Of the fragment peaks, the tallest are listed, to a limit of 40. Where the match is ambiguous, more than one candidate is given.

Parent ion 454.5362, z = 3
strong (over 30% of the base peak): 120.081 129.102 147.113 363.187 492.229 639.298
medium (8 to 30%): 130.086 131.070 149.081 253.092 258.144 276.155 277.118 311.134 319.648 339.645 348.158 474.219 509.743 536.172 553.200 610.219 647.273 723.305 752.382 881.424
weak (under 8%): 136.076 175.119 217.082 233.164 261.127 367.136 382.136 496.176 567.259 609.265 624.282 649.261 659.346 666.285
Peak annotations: y1 147.11, y2 276.16, y3 363.19, y4 492.23, y5 639.30, y6 752.38, y7 881.42, y8²⁺ 509.74, y9²⁺ 567.26, y10²⁺ 624.28, b6 610.22, b7 723.31, y1-H2O 129.10, y1-NH3 130.09, y2-H2O 258.14, y4-H2O 474.22, int. ES 217.08, int. DH 253.09, int. FE 277.12, int. NDH 367.14, int. DHE 382.14, int. NDHE 496.18, immonium F 120.08
Rank 1: GGNDHEIFESEK
Conf.: 0.99
Modified residues: none; Chemical formula: C57H84N16O23; Intensity explained: 77%; Bond coverage: 10 of 11; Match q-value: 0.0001; Stretches of unproven order: none

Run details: Species sampled: Marchantia polymorpha. Protease for the digest: trypsin. Data were collected with HCD fragmentation on Orbitrap Exploris 480.